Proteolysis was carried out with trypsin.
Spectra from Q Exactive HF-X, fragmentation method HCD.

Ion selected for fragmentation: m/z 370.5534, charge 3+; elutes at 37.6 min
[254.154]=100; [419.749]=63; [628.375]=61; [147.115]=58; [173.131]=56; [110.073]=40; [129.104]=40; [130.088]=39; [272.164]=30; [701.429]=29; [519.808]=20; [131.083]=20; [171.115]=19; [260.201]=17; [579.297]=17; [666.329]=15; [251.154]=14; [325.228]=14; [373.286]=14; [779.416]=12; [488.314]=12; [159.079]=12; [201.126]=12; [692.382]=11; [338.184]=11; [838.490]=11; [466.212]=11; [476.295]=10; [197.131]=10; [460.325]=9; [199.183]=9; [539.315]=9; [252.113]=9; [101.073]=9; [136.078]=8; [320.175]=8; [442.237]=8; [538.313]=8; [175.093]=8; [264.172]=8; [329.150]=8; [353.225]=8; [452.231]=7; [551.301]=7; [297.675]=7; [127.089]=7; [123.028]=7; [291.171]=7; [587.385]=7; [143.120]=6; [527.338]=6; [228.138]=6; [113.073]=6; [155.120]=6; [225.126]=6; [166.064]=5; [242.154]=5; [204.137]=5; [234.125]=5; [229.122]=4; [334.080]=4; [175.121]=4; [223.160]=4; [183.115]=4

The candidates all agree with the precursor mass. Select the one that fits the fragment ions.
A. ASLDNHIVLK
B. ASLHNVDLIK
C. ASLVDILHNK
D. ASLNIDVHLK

Option B: ASLHNVDLIK.

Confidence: 0.99
Labelled peaks: 147.115 is y1, 260.201 is y2, 373.286 is y3, 488.314 is y4, 587.385 is y5, 701.429 is y6, 838.490 is y7, 419.749 is y7²⁺, 476.295 is y8²⁺, 519.808 is y9²⁺, 159.079 is b2, 272.164 is b3, 129.104 is y1-H2O, 130.088 is y1-NH3, 254.154 is b3-H2O, 131.083 is a2, 173.131 is int SL-CO, 183.115 is int SL-H2O, 201.126 is int SL, 223.160 is int LH-CO, 229.122 is int DL, 251.154 is int LH, 252.113 is int HN, 320.175 is int SLH-H2O, 329.150 is int NVD, 338.184 is int SLH, 442.237 is int NVDL, 452.231 is int SLHN, 466.212 is int HNVD, 110.073 is Imm-H